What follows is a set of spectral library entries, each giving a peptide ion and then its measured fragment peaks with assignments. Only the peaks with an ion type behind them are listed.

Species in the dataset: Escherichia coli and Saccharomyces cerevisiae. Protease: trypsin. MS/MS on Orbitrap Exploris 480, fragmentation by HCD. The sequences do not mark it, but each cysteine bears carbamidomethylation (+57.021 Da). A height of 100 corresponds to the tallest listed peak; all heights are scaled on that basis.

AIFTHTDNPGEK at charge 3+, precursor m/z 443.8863
120.081:13 immonium F | 129.102:9 y1-H2O |
130.086:8 y1-NH3 | 147.113:13 y1 |
157.133:100 a2 | 185.128:12 b2 |
221.128:9 int FT-CO | 239.113:11 int TH |
249.123:4 int FT | 258.145:5 y2-H2O |
276.156:3 y2 | 284.124:4 int PGE |
333.178:3 y3 | 368.172:4 int FTH-H2O |
386.184:5 int FTH | 430.230:15 y4 |
440.201:21 y8-H2O^2 | 449.207:44 y8^2 |
468.181:3 int HTDN | 490.725:10 b9-NH3^2 |
499.731:14 y9^2 | 544.272:6 y5 |
564.258:9 y10-H2O^2 | 573.265:19 y10^2 |
659.300:8 y6 | 742.337:3 y7-H2O |
760.347:29 y7 | 897.403:13 y8 |
998.455:3 y9
Estimated probability: 0.99

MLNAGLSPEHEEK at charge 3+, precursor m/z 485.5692
129.102:9 y1-H2O | 130.086:5 y1-NH3 |
143.118:14 int GL-CO | 147.113:11 y1 |
158.092:28 int NA-CO | 171.113:6 int GL |
186.087:36 int NA | 217.136:100 a2 |
228.134:12 int LN | 242.149:5 int AGL |
243.108:20 int NAG | 245.131:19 b2 |
258.145:8 y2-H2O | 267.109:5 int EH |
276.155:4 y2 | 356.193:6 int LNAG |
359.175:5 b3 | 384.681:15 y6^2 |
387.188:5 y3-H2O | 405.196:5 y3 |
428.195:17 y7^2 | 493.200:4 int PEHE |
513.249:5 y9^2 | 542.258:14 y4 |
548.765:6 y10^2 | 622.248:5 int PEHEE |
671.302:5 y5 | 750.341:6 y6-H2O |
768.351:53 y6 | 837.368:6 y7-H2O |
855.384:41 y7 | 968.465:8 y8 |
1025.490:26 y9 | 1096.530:6 y10
Estimated probability: 0.99

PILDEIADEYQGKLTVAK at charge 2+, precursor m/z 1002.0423
129.102:13 y1-H2O | 147.113:14 y1 |
183.149:100 a2 | 211.144:89 b2 |
218.150:28 y2 | 317.220:14 y3 |
324.228:27 b3 | 358.161:28 int LDE |
418.266:23 y4 | 439.255:50 b4 |
471.245:10 int ILDE | 531.347:14 y5 |
540.303:18 a5 | 568.298:65 b5 |
653.386:14 a6 | 681.378:28 b6 |
716.468:21 y7 | 752.422:10 b7 |
844.525:11 y8 | 867.446:18 b8 |
896.973:17 y16^2 | 996.481:10 b9 |
1007.589:25 y9 | 1136.637:25 y10 |
1251.656:39 y11 | 1322.695:74 y12 |
1435.775:28 y13 | 1564.824:12 y14 |
1792.930:18 y16
Estimated probability: 0.99

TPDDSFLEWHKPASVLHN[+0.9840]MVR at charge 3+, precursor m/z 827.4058
159.091:33 immonium W | 171.114:28 a2 |
175.119:12 y1 | 213.087:12 int PD |
266.161:28 int HK | 328.113:19 int PDD |
405.227:32 y3 | 429.164:10 b4 |
520.259:33 y4 | 562.795:17 y10^2 |
626.845:16 y11^2 | 678.813:16 b11^2 |
695.371:12 y12^2 | 788.406:15 y13^2 |
900.466:24 y15-H2O^2 | 909.475:13 y15^2 |
1124.587:100 y10 | 1141.552:17 y19^2 |
1252.683:13 y11
Estimated probability: 0.98

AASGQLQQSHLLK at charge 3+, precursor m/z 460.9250
129.102:68 y1-H2O | 130.086:33 y1-NH3 |
143.081:100 b2 | 147.112:80 y1 |
186.086:41 int GQ | 230.114:26 b3 |
260.195:30 y2 | 273.119:80 int SGQ |
483.789:27 y8^2 | 539.309:24 y9-NH3^2 |
597.365:36 y5 | 619.853:38 y11^2 |
708.404:28 y6-NH3 | 725.432:70 y6 |
836.453:50 y7-NH3 | 853.486:52 y7 |
966.571:81 y8
Estimated probability: 0.99